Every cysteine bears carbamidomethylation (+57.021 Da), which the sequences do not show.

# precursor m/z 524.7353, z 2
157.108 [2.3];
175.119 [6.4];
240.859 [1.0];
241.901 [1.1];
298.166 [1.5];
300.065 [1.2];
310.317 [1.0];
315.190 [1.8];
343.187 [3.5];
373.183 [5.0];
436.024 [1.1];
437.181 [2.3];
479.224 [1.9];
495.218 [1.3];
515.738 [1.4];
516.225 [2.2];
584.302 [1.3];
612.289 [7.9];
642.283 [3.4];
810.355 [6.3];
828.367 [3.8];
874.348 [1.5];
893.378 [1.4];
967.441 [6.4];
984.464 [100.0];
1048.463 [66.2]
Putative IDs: {"RWPGDM(+15.99)DR": "good, 90%"}
Modifications: oxidation on M6
Theoretical neutral mass: 1047.4556 Da
Precursor mass error: +0.4 ppm
Matched intensity: 48%
Cleavages seen: 3 of 7
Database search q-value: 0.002
Neutral mass: 1047.456 Da
Order not fixed by the main ion series: R1-W2, P3-D5, M6-D7
Marked peaks:
p 1048.46
b5 612.29
y1 175.12
b7-CH4SO 810.36
y3-CH4SO 373.18
y7-CH4SO 828.37
b2 343.19
y6-CH4SO 642.28
y1-H2O 157.11
y3 437.18
p-NH3++ 516.23
a2 315.19
b7 874.35

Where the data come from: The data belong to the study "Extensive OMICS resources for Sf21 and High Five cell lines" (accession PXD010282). The study's record names Spodoptera frugiperda and Trichoplusia ni. Conditions of this sample: strain: High Five; material: cells; extract: tryptic peptides, high pH reversed-phase prefractionated; method: MaxQuant Andromeda peak list, HCD FTMS. The enzyme used for digestion was trypsin. Processing: isotope clusters collapsed and converted to charge 1; other peaks left as measured.